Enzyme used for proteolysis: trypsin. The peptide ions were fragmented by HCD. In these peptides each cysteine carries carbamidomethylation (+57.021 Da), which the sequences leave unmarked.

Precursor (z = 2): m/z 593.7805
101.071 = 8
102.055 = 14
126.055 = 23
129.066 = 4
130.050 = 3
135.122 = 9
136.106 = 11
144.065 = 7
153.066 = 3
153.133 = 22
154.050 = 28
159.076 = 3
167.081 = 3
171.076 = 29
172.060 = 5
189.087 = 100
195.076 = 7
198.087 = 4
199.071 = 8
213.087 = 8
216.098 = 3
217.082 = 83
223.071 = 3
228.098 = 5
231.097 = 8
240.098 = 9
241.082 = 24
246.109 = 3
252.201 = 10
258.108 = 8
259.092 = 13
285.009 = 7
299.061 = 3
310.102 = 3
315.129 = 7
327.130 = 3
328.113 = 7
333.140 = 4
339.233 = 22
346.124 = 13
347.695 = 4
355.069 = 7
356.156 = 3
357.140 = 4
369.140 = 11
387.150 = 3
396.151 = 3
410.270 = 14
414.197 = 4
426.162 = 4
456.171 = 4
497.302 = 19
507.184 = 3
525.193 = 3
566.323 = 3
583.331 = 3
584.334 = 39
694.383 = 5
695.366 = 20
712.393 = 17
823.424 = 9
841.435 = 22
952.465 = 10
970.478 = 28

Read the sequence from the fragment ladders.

Precursor m/z 593.7805 at 2+ works out to 1185.546 Da neutral mass.

y ions: C-terminus first, starting mass water plus a proton (19.018):
y1 153.133: +134.115 = K(+6.02)
y2 252.201: +99.068 = V
y3 339.233: +87.032 = S
y4 410.270: +71.037 = A
y5 497.302: +87.032 = S
y6 584.334: +87.032 = S
y7 712.393: +128.059 = Q
y8 841.435: +129.042 = E
y9 970.478: +129.043 = E
MH+ - last y ion: 216.08 = a gap that may be D + T, or E + S (this step gives no order)

b series, read from the N-terminus, starting from a proton (1.007):
b2 217.082: +216.075 = a gap that may be D + T, or E + S (this step gives no order)
b3 346.124: +129.042 = E

These steps get as far as [216.075 Da]EEQSSASVK(+6.02), leaving the gaps open.

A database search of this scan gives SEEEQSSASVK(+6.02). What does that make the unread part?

216.075: SE, 216.075 by calculation
The whole peptide comes to 1185.546 Da, against 1185.546 measured.

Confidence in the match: 0.99
What each peak is: 101.071 = immonium Q; 102.055 = immonium E; 135.122 = y1-H2O; 136.106 = y1-NH3; 153.133 = y1; 159.076 = SA internal; 189.087 = a2; 198.087 = QS-H2O internal; 199.071 = b2-H2O; 216.098 = QS internal; 217.082 = b2; 228.098 = SSA-H2O internal; 231.097 = EE-CO internal; 240.098 = EQ-H2O internal; 241.082 = EE-H2O internal; 246.109 = SSA internal; 252.201 = y2; 258.108 = EQ internal; 259.092 = EE internal; 328.113 = b3-H2O; 333.140 = SSAS internal; 339.233 = y3; 346.124 = b3; 347.695 = y7-H2O^2; 369.140 = EEQ-H2O internal; 387.150 = EEQ internal; 410.270 = y4; 497.302 = y5; 566.323 = y6-H2O; 584.334 = y6; 694.383 = y7-H2O; 695.366 = y7-NH3; 712.393 = y7; 823.424 = y8-H2O; 841.435 = y8; 952.465 = y9-H2O; 970.478 = y9